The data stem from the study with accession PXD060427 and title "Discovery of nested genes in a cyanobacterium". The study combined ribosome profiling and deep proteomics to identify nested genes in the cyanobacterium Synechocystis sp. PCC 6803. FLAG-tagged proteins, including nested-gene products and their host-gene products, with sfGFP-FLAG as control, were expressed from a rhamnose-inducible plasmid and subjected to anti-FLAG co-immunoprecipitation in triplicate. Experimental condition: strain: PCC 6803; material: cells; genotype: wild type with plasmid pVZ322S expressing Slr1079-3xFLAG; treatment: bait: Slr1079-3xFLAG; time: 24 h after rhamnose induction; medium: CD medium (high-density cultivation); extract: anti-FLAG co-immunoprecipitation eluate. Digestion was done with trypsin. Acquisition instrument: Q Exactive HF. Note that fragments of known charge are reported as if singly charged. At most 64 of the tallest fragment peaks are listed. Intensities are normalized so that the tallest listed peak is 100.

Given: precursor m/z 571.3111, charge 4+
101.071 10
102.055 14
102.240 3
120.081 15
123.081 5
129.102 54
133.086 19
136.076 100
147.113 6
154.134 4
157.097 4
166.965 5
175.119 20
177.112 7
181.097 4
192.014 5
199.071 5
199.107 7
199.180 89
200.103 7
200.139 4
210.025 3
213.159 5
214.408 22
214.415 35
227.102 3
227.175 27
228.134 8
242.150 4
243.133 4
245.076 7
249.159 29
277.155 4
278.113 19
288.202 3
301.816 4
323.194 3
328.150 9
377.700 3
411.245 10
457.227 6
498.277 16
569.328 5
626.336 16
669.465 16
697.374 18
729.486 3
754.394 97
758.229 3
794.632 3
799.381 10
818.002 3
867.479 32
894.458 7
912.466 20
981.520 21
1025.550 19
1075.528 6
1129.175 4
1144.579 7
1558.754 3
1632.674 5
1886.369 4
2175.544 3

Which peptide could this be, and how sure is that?
ILEDVKPTEIYNLGAQSHVR
How sure: high

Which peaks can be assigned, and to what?
136.076 -> imm. Y, 754.394 -> y7, 199.180 -> a2, 867.479 -> y8, 249.159 -> internal IY-CO, 227.175 -> b2, 981.520 -> y9, 175.119 -> y1, 1025.550 -> b9, 278.113 -> internal YN, 697.374 -> y6, 498.277 -> y4, 626.336 -> y5, 102.055 -> imm. E, 101.071 -> imm. Q, 411.245 -> y3, 328.150 -> internal PTE, 228.134 -> internal NL, 199.107 -> internal PT, 245.076 -> internal ED, 200.103 -> internal AQ, 1144.579 -> y10, 457.227 -> internal LEDV, 242.150 -> internal LGA, 200.139 -> internal NL-CO, 277.155 -> internal IY, 181.097 -> internal PT-H2O, 243.133 -> internal LE, 377.700 -> y7²⁺

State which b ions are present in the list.
b2 and b9.

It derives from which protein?
GDP-mannose 4,6-dehydratase (rfbD, P72586), residues 76 to 95.